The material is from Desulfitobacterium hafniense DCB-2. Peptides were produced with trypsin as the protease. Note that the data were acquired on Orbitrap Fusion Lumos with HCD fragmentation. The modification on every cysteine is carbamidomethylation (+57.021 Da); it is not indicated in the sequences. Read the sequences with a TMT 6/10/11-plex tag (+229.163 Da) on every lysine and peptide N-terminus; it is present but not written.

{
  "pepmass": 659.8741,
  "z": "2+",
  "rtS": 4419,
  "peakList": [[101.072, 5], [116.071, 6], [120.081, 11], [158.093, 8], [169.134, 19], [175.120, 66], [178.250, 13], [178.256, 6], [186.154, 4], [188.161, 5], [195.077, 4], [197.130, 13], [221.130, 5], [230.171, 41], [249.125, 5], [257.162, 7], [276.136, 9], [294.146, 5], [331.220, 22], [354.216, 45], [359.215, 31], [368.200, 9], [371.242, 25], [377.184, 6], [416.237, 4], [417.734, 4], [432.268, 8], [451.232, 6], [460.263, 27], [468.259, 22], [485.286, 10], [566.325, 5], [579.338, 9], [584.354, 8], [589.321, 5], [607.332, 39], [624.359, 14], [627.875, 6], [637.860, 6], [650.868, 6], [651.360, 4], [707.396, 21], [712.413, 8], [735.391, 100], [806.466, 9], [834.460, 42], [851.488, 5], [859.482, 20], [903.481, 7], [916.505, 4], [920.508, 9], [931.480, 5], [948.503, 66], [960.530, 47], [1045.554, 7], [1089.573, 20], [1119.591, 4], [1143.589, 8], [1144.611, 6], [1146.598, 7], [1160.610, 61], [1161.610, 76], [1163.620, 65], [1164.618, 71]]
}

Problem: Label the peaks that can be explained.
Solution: 175.120 = y1 +R, 371.242 = y3 +PV, 485.286 = y4 +N, 584.354 = y5 +V, 712.413 = y6 +Q, 859.482 = y7 +F, 960.530 = y8 +T, 359.215 = b1 +E, 460.263 = b2 +T, 607.332 = b3 +F, 735.391 = b4 +Q, 834.460 = b5 +V, 948.503 = b6 +N, 1045.554 = b7 +P, 158.093 = y1-NH3, 257.162 = y2-NH3, 354.216 = y3-NH3, 468.259 = y4-NH3, 589.321 = b3-H2O, 931.480 = b6-NH3, 331.220 = a1, 432.268 = a2, 579.338 = a3, 707.396 = a4, 806.466 = a5, 920.508 = a6, 650.868 = precursor-H2O++, 651.360 = precursor-NH3++, 169.134 = internal PV-CO, 197.130 = internal PV, 221.130 = internal TF-CO, 249.125 = internal TF, 276.136 = internal FQ, 377.184 = internal TFQ, 101.072 = Q immonium, 120.081 = F immonium, 230.171 = tag ion

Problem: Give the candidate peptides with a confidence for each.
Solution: ETFQVNPVR (0.99)